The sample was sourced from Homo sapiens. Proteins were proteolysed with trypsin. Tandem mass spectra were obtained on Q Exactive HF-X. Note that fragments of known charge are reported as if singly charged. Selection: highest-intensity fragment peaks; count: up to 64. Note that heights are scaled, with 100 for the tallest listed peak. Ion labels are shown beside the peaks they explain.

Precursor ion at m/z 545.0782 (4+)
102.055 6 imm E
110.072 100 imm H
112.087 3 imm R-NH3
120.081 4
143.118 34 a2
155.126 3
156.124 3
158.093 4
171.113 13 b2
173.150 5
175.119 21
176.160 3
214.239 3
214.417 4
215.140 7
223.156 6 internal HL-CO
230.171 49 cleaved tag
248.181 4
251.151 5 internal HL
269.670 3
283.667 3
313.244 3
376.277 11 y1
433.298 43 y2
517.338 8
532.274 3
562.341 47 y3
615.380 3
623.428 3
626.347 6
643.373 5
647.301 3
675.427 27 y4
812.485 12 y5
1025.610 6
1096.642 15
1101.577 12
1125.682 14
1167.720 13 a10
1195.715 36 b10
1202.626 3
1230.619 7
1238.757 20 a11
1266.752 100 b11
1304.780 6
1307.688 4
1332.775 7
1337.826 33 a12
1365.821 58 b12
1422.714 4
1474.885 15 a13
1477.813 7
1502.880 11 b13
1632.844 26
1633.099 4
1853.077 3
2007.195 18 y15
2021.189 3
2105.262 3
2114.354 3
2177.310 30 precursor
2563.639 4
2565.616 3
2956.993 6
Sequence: AVANSRPAK(+229.16)AAVHLEGK(+229.16) (very strong)
Mods: a TMT 6/10/11-plex tag on K9 and a TMT 6/10/11-plex tag on K17
Molecular formula: C90[13C]8H167N27[15N]2O26
Theoretical neutral mass: 2176.2846 Da
Error: -0.4 ppm
Matched intensity: 74%
Backbone bonds with an ion: 8 of 16
Organism: Homo sapiens
Observed mass: 2176.284 Da
Order not fixed by the main ion series: A1-V2, A3-A10